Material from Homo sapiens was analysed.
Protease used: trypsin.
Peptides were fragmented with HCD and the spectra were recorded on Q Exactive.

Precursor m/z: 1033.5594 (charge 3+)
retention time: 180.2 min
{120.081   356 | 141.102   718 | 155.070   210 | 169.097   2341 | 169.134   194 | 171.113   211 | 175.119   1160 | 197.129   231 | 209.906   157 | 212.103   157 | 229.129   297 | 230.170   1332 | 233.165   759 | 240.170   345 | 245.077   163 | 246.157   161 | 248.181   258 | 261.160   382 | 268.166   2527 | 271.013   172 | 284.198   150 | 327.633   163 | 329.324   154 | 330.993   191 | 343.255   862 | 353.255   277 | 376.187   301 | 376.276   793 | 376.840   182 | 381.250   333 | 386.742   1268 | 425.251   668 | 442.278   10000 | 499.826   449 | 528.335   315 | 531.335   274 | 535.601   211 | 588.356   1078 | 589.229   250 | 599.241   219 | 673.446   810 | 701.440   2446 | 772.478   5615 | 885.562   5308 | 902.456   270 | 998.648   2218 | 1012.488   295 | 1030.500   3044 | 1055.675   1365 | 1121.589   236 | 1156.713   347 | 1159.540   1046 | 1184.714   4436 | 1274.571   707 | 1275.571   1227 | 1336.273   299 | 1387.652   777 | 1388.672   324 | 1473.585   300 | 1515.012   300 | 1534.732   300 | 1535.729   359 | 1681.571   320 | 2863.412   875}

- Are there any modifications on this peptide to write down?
  Yes, this peptide has a TMT 6/10/11-plex tag on the N-terminus.

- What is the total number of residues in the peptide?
  It contains 28 residues.

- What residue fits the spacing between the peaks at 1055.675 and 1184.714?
  Subtraction gives 129.039, which matches the residue mass of glutamate (E) (129.043).

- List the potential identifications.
  [+229.1629]-LSTGIALIGEPAVIFLDEPSTGMDPVAR
Confidence in the match: 0.99

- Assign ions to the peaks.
  120.08 is immonium F, 141.10 is PA-CO internal, 169.10 is PA internal, 169.13 is PV-CO internal, 171.11 is GI internal, 175.12 is y1, 197.13 is PV internal, 229.13 is y2-NH3, 230.17 is intact tag, 233.17 is IF-CO internal, 245.08 is DE internal, 246.16 is y2, 261.16 is IF internal, 268.17 is PAV internal, 284.20 is LIG internal, 343.26 is b1, 376.19 is FLD internal, 381.25 is PAVI internal, 425.25 is y4-NH3, 442.28 is y4, 531.34 is b3, 588.36 is b4, 589.23 is PSTGMD internal, 673.45 is a5, 701.44 is b5, 772.48 is b6, 885.56 is b7, 998.65 is b8, 1012.49 is y10-H2O, 1030.50 is y10, 1055.68 is b9, 1156.71 is a10, 1159.54 is y11, 1184.71 is b10, 1274.57 is y12, 1387.65 is y13, 1534.73 is y14, 1535.73 is y14 isotope

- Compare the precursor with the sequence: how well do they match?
  The deviation from the calculated m/z of 1033.5597 is -0.3 ppm.

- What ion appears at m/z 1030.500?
  Ion: y10. m/z: 1030.500. Corresponds to the last 10 residues (PSTGMDPVAR), charge 1+.